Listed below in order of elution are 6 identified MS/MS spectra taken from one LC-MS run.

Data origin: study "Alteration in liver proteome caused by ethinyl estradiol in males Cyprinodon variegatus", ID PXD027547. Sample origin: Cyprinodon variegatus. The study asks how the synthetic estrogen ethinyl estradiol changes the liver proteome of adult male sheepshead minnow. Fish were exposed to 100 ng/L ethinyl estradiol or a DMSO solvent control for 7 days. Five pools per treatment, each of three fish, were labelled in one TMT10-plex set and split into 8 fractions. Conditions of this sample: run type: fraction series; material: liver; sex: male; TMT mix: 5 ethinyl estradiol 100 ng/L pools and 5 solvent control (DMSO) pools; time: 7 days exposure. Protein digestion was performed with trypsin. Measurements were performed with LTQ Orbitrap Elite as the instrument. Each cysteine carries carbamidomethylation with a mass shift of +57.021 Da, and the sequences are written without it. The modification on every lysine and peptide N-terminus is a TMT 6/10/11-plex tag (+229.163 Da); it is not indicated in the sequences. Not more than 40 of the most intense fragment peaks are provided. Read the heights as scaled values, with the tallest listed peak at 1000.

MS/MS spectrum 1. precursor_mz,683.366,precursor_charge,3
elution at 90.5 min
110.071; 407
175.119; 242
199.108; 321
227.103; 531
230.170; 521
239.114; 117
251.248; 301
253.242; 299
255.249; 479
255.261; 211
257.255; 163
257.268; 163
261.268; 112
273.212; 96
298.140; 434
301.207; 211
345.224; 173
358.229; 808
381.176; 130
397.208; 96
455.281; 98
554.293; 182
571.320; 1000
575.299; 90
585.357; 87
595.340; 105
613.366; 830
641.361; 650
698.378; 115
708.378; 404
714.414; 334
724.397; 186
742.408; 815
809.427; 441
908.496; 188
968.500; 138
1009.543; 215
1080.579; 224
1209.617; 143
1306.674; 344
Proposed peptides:
* AGPWTPEATVTHPEAVR, near certain
Assigned peaks:
571.320  y5+
613.366  a4+
742.408  b5+
358.229  b2+
641.361  b4+
227.103  internal-PE
230.170  tag ion
809.427  y7+
298.140  internal-PEA
110.071  immonium H
708.378  y6+
1306.674  y12+
714.414  a5+
199.108  internal-TP
175.119  y1+
1080.579  y10+
1009.543  y9+
301.207  b1+
908.496  y8+
724.397  b5-H2O+
554.293  y5-NH3+
345.224  y3+
1209.617  y11+
968.500  b7+
239.114  internal-TH
455.281  b3+
273.212  a1+
397.208  internal-PEAV

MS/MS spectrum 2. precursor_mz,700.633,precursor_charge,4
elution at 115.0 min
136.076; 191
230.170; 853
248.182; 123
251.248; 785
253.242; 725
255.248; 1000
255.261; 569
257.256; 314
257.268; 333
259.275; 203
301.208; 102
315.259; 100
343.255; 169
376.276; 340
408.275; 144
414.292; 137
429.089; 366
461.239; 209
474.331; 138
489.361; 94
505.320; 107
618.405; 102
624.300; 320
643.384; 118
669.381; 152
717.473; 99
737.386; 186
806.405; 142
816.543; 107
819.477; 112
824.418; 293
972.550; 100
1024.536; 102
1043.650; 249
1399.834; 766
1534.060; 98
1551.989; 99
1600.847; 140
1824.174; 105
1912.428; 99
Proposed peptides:
* ACYLSLSPQKDETLETEK, very likely
Assigned peaks:
230.170  tag ion
376.276  y1+
624.300  b3+
824.418  b5+
461.239  b2+
136.076  immonium Y
737.386  b4+
806.405  b5-H2O+
505.320  y2+
1024.536  b7+
301.208  b1+

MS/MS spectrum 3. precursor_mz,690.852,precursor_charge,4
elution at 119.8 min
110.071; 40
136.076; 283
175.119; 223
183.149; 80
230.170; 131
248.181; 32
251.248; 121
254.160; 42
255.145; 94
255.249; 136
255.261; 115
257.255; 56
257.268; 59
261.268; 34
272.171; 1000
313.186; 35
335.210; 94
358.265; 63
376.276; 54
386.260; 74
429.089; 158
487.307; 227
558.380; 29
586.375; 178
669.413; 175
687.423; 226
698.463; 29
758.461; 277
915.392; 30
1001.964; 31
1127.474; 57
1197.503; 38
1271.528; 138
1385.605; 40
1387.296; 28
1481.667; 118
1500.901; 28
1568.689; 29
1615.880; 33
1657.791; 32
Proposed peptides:
* GVTVTAYSPLGSPDRPWASSDDPR, very likely
Assigned peaks:
272.171  y2+
136.076  immonium Y
758.461  b6+
487.307  b3+
687.423  b5+
175.119  y1+
586.375  b4+
669.413  b5-H2O+
230.170  tag ion
255.145  y2-NH3+
386.260  b2+
358.265  a2+
254.160  y2-H2O+
1001.964  y18++
915.392  y8-H2O+
558.380  a4+

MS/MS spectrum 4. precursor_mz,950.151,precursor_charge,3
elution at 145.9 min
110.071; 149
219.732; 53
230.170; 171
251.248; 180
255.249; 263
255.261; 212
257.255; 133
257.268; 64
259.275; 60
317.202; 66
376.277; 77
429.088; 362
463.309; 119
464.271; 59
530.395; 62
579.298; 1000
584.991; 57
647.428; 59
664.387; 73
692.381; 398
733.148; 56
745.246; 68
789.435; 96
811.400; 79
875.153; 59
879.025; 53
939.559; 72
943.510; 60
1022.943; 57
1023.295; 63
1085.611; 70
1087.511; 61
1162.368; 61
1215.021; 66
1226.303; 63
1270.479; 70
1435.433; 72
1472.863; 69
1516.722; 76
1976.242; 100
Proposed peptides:
* SFDIPPPPMDEGHNFYQAISK, very likely
Assigned peaks:
579.298  b3+
692.381  b4+
230.170  tag ion
110.071  immonium H
463.309  y2+
789.435  b5+
376.277  y1+
664.387  a4+
1085.611  y7+
317.202  b1+
647.428  y4+
464.271  b2+

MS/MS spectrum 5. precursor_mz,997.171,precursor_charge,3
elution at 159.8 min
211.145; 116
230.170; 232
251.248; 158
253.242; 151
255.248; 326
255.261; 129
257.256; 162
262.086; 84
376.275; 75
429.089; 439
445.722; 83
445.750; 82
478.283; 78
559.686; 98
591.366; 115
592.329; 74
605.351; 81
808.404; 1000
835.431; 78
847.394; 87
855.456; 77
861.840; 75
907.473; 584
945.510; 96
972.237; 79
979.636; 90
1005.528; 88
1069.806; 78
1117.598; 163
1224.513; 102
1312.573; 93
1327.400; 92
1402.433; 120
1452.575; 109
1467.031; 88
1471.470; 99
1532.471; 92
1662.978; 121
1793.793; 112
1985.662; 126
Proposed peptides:
* TFNTDVPLVLM[Oxidation]NSFNTDEDTNK, very likely
Assigned peaks:
808.404  b5+
907.473  b6+
230.170  tag ion
1117.598  b8+
591.366  y3+
478.283  b2+
835.431  y5+
376.275  y1+
592.329  b3+

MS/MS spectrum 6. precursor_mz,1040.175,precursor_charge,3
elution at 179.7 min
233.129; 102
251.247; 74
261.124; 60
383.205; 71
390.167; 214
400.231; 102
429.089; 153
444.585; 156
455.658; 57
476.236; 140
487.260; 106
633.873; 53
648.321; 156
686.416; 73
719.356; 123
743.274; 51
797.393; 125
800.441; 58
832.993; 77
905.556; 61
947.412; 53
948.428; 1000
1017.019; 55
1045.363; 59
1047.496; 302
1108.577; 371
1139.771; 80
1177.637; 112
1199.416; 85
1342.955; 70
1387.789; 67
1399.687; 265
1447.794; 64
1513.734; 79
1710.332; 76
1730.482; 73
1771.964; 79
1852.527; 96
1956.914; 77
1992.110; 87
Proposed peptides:
* MDATANDVPSPYEVSGFPTIYFSPAGR, very likely
Assigned peaks:
948.428  b7+
1108.577  y10+
1047.496  b8+
1399.687  y13+
390.167  internal-PYE
648.321  b4+
476.236  b2+
797.393  y7+
719.356  b5+
487.260  y5+
233.129  internal-PY-CO
400.231  y4+
383.205  y4-NH3+
261.124  internal-PY